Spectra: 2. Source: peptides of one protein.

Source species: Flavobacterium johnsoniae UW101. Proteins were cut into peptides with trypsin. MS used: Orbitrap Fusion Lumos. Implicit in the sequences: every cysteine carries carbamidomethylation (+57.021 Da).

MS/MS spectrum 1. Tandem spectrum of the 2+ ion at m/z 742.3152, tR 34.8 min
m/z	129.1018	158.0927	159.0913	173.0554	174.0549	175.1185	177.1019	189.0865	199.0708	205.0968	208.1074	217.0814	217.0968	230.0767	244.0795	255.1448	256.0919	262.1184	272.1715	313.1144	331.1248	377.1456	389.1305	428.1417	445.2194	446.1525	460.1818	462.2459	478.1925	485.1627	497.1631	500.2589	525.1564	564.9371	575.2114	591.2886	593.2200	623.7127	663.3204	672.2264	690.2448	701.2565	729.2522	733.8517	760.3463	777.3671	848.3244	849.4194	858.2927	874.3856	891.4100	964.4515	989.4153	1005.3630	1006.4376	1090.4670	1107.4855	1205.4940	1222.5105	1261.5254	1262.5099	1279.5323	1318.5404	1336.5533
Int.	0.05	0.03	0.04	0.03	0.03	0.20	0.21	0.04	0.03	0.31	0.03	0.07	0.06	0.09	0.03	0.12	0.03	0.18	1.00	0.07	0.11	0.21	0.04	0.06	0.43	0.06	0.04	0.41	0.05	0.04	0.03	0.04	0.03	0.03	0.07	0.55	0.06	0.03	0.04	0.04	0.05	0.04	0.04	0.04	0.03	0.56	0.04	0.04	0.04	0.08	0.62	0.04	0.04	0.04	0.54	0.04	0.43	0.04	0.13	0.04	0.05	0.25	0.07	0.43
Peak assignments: 158.0927 is y1-NH3 | 159.0913 is imm(W) | 173.0554 is int. GD | 175.1185 is y1 | 177.1019 is a2 | 189.0865 is int. DT-CO | 199.0708 is int. DT-H2O | 205.0968 is b2 | 217.0814 is int. DT | 230.0767 is int. DN | 255.1448 is y2-NH3 | 262.1184 is b3 | 272.1715 is y2 | 313.1144 is int. TDN-H2O | 331.1248 is int. TDN | 377.1456 is b4 | 389.1305 is int. GDTD | 445.2194 is y3-NH3 | 446.1525 is int. DTDN | 460.1818 is b5-H2O | 462.2459 is y3 | 478.1925 is b5 | 575.2114 is b6-H2O | 591.2886 is y4 | 593.2200 is b6 | 760.3463 is y5-NH3 | 777.3671 is y5 | 874.3856 is y6-NH3 | 891.4100 is y6 | 989.4153 is y7-NH3 | 1005.3630 is b9-NH3 | 1006.4376 is y7 | 1090.4670 is y8-NH3 | 1107.4855 is y8 | 1205.4940 is y9-NH3 | 1222.5105 is y9 | 1261.5254 is y10-H2O | 1262.5099 is y10-NH3 | 1279.5323 is y10 | 1318.5404 is y11-H2O | 1336.5533 is y11
Rank 1: FGGDTDNWEW(kyn)PR (confidence 90%)

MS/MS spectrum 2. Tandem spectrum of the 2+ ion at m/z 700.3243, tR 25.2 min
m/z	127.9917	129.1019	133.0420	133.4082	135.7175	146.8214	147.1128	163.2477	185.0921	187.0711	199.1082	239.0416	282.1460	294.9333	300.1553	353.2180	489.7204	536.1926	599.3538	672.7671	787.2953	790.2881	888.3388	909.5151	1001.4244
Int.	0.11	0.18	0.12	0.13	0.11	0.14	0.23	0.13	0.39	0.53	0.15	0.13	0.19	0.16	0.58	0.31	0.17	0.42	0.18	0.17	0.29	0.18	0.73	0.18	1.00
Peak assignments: 133.0420 is imm(C(cam)) | 187.0711 is b2 | 282.1460 is b3-H2O | 300.1553 is b3 | 536.1926 is y4 | 787.2953 is y6 | 888.3388 is y7 | 1001.4244 is y8
Rank 1: EGLVLTNHHCGY (confidence 99%)

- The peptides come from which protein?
  Dipeptidyl-peptidase (Fjoh_0416, A5FMW8).

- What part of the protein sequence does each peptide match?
  EGLVLTNHHCGY (76-87), FGGDTDNWEWPR (205-216).

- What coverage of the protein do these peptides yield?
  Residue count: 24 covered of 714 total (3%).